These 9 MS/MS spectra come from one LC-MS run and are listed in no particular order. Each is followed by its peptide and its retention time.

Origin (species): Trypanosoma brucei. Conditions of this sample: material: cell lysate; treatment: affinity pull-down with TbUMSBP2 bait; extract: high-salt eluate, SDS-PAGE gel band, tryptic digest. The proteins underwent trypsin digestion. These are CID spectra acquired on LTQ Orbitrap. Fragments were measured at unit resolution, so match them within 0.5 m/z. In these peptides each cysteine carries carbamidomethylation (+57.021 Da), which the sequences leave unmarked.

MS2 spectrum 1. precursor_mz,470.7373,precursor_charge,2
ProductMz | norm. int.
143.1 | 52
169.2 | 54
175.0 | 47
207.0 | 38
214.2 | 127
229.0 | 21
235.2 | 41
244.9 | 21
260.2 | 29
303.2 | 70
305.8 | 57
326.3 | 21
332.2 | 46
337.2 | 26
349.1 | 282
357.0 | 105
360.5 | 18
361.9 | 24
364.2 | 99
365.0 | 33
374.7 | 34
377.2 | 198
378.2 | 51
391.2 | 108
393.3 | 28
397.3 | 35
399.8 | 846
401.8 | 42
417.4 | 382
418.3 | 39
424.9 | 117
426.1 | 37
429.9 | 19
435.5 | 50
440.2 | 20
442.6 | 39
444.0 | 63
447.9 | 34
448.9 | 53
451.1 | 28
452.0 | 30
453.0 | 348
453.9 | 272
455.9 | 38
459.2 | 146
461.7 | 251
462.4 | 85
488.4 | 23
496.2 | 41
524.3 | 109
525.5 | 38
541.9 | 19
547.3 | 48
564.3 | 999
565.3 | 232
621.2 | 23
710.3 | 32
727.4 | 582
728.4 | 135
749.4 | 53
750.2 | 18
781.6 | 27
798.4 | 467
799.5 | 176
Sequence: AAAYFNQR (0.99)
Interpreted peaks:
143.1	b(2)
214.2	b(3)
303.2	y(2)
364.2	y(5)++
377.2	b(4)
378.2	b(4) 13C
399.8	y(6)++
417.4	y(3)
418.3	y(3) 13C
461.7	prec-H2O++
524.3	b(5)
547.3	y(4)-NH3
564.3	y(4)
565.3	y(4) 13C
710.3	y(5)-NH3
727.4	y(5)
728.4	y(5) 13C
749.4	b(7)-NH3
750.2	b(7)-NH3 13C
798.4	y(6)
799.5	y(6) 13C
RT: 20.7 min

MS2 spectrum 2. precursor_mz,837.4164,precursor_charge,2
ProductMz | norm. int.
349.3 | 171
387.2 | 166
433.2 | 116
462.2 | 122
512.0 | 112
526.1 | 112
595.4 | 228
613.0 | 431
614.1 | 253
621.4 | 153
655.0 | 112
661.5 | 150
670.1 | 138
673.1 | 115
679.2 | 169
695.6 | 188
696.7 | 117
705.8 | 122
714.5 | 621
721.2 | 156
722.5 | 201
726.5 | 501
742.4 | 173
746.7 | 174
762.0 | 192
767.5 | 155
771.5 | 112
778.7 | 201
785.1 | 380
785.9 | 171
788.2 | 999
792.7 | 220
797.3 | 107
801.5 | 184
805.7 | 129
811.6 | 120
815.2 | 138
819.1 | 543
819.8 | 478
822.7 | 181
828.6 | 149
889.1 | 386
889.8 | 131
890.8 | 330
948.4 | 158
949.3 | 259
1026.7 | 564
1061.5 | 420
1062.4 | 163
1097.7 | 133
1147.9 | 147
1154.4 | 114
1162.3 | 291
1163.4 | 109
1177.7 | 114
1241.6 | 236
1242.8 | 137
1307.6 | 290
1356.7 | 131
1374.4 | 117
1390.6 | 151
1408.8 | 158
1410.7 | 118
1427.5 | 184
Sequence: VFADSQHYITYTTK (0.99)
Interpreted peaks:
433.2	b(4)
512.0	y(4)
613.0	y(5)
621.4	y(10)++
714.5	y(12)++
726.5	y(6)
785.1	b(7)
785.9	b(7) 13C
788.2	y(13)++
828.6	prec-H2O++
889.1	y(7)
948.4	b(8)
1026.7	y(8)
1061.5	b(9)
1062.4	b(9) 13C
1154.4	y(9)
1162.3	b(10)
1163.4	b(10) 13C
1241.6	y(10)
1242.8	y(10) 13C
1307.6	b(11)-H2O
1356.7	y(11)
1427.5	y(12)
RT: 27.2 min

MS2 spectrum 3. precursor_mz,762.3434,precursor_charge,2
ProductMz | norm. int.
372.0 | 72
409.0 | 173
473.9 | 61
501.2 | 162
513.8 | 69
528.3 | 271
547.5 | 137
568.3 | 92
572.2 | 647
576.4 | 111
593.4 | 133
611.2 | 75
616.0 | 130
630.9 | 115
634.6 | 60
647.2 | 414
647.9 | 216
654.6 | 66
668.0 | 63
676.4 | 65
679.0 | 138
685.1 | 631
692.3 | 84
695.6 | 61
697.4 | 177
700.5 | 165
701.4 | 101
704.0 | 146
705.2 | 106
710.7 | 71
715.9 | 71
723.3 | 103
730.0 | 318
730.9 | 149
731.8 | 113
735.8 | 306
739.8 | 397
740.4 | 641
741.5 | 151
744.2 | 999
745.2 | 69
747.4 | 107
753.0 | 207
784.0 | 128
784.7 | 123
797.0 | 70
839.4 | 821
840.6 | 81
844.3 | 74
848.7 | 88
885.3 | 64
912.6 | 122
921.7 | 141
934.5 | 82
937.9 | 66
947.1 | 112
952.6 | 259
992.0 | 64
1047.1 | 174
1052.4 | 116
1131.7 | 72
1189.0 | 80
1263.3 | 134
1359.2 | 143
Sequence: (pyro)-QM(ox)NQALVEM(ox)ESTK (0.99)
Interpreted peaks:
501.2	b(4)
572.2	b(5)
576.4	y(10)++
611.2	y(5)
723.3	y(6)-NH3
740.4	y(6)
741.5	y(6) 13C
839.4	y(7)
840.6	y(7) 13C
934.5	y(8)-H2O
952.6	y(8)
RT: 22.2 min

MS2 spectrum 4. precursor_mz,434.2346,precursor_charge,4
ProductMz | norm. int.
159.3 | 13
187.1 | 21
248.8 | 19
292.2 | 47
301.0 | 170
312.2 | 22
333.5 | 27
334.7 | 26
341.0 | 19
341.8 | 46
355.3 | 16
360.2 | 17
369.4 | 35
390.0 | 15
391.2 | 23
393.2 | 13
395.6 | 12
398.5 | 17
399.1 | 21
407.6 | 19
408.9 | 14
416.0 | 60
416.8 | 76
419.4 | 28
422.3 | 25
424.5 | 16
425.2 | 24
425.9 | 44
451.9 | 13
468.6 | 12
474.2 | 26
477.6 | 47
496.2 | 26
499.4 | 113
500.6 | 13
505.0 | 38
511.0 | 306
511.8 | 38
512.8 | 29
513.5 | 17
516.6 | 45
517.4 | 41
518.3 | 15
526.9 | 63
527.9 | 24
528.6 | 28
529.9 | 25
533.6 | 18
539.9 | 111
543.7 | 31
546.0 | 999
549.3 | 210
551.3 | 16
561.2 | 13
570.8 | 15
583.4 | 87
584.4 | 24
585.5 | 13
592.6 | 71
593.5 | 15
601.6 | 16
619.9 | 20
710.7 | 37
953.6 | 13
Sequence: VSQHVWSEVVSALHR (0.99)
Interpreted peaks:
187.1	b(2)
292.2	y(5)++
312.2	y(2)
341.8	y(6)++
369.4	b(6)++
391.2	y(7)++
425.2	y(3)
496.2	y(4)
499.4	y(9)++
511.0	y(13)-H2O+++ or y(13)-NH3+++
526.9	b(9)++
539.9	y(14)-H2O+++
546.0	y(14)+++
583.4	y(5)
584.4	y(5) 13C
592.6	y(10)++
RT: 35.5 min

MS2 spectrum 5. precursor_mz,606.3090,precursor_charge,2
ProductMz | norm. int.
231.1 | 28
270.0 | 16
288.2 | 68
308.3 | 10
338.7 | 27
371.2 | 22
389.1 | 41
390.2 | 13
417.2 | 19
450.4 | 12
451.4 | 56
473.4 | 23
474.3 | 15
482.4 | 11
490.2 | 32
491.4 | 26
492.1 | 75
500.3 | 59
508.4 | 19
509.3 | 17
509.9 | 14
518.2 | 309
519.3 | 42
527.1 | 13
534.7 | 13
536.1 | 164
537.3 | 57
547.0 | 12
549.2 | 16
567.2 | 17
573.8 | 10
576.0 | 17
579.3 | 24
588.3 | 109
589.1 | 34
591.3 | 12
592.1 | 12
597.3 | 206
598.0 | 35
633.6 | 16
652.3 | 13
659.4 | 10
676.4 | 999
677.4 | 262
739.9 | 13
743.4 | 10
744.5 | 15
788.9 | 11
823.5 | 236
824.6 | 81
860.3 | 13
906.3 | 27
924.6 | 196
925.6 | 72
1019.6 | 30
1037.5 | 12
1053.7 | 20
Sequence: TGETFPQYLR (0.99)
Interpreted peaks:
338.7	y(5)++
371.2	b(4)-H2O
389.1	b(4)
390.2	b(4) 13C
451.4	y(3)
518.2	b(5)-H2O
519.3	b(5)-H2O 13C
536.1	b(5)
537.3	b(5) 13C
579.3	y(4)
597.3	prec-H2O++
676.4	y(5)
677.4	y(5) 13C
823.5	y(6)
824.6	y(6) 13C
924.6	y(7)
925.6	y(7) 13C
1019.6	b(9)-H2O
RT: 30.0 min

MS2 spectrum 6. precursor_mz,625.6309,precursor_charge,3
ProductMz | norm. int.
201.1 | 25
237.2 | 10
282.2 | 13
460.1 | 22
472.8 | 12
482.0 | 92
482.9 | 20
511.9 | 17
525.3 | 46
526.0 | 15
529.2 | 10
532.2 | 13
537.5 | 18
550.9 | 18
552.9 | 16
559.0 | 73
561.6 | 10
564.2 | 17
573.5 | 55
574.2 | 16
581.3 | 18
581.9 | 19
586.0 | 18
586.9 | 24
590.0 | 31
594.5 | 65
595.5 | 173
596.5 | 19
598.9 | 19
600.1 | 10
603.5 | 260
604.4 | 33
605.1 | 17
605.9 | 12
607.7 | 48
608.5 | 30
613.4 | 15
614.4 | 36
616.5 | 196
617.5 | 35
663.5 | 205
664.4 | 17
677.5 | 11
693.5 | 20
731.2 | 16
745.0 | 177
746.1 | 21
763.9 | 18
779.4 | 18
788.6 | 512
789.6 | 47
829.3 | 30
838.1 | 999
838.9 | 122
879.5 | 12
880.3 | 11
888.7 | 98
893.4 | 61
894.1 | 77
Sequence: VTVSYFNDTCDELRR (0.99)
Interpreted peaks:
201.1	b(2)
559.0	y(13)+++
573.5	y(4)
590.0	y(9)++
594.5	b(10)++
663.5	y(10)++
745.0	y(11)++
788.6	y(12)++
838.1	y(13)++
888.7	y(14)++
RT: 30.1 min

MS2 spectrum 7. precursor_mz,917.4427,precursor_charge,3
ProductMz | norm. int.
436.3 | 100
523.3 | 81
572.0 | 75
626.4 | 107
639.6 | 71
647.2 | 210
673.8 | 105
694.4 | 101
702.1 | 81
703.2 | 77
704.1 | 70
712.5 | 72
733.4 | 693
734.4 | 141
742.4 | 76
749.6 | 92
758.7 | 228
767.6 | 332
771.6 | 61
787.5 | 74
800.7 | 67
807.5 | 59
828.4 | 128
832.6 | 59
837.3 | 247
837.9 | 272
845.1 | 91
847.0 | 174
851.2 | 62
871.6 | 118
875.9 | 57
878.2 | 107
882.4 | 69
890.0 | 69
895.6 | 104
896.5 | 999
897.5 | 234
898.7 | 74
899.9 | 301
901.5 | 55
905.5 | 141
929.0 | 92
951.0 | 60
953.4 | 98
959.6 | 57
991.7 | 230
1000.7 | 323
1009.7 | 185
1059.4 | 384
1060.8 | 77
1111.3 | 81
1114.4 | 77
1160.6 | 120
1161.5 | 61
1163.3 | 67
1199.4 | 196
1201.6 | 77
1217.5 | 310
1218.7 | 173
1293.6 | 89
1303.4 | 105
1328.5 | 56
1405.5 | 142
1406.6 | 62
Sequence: VREQLSTM(ox)TDDLQGTYYPLSGMTK (0.99)
Interpreted peaks:
436.3	y(4)
523.3	y(5)
626.4	b(5)
673.8	y(12)++
694.4	b(12)-H2O++
733.4	y(7)
734.4	y(7) 13C
767.6	b(13)++
845.1	y(15)++
895.6	y(16)++
896.5	y(8)
897.5	y(8) 13C
1000.7	b(17)-H2O++
1009.7	b(17)++
1059.4	y(9)
1114.4	b(19)++
1160.6	y(10)
1161.5	y(10) 13C
1217.5	y(11)
1218.7	y(11) 13C
1293.6	b(23)-H2O++
RT: 33.2 min

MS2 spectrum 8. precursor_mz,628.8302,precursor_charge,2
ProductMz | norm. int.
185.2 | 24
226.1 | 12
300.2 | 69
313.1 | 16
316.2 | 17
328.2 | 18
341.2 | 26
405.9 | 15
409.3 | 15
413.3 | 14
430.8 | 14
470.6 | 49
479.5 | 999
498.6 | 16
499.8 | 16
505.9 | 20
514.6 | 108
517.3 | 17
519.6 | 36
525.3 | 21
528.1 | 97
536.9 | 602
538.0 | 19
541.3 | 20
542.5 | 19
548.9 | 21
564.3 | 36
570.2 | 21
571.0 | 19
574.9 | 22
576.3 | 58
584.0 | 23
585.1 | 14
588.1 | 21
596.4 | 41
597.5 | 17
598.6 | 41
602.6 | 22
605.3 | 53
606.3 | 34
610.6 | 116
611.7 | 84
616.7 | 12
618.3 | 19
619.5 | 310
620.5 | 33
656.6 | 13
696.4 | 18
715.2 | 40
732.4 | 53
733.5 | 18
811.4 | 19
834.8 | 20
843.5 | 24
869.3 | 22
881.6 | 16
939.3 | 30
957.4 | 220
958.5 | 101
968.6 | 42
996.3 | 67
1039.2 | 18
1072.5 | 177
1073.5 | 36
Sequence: ALDPQNTEVAAK (0.99)
Interpreted peaks:
185.2	b(2)
300.2	b(3)
479.5	y(9)++
517.3	y(5)
525.3	b(5)
536.9	y(10)++
619.5	prec-H2O++
732.4	y(7)
733.5	y(7) 13C
843.5	y(8)-NH3
869.3	b(8)
957.4	y(9)
958.5	y(9) 13C
968.6	b(9)
1072.5	y(10)
1073.5	y(10) 13C
RT: 19.9 min

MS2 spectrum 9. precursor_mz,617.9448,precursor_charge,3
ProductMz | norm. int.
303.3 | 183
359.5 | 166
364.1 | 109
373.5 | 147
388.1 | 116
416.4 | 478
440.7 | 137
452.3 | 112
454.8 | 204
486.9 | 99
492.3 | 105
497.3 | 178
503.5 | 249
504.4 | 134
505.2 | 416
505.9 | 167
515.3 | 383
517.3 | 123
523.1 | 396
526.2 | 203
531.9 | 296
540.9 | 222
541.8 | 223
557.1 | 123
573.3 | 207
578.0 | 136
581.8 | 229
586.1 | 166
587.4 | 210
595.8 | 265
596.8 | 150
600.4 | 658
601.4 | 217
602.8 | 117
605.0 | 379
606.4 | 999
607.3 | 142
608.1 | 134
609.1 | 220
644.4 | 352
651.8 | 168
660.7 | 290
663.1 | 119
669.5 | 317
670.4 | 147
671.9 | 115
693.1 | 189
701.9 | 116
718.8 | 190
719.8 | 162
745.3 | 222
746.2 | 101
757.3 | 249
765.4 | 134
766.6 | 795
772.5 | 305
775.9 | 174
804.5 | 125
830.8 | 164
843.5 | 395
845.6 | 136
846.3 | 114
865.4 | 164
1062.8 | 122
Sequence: CCETGHYTAQEVIQR (0.99)
Interpreted peaks:
303.3	y(2)
416.4	y(3)
454.8	b(7)++
505.2	b(8)++
515.3	y(4)
531.9	b(9)-H2O++
540.9	b(9)++
605.0	b(10)++
644.4	y(5)
669.5	b(11)++
701.9	y(12)++
718.8	b(12)++
745.3	b(6)
746.2	b(6) 13C
766.6	y(13)++
772.5	y(6)
843.5	y(7)
RT: 23.0 min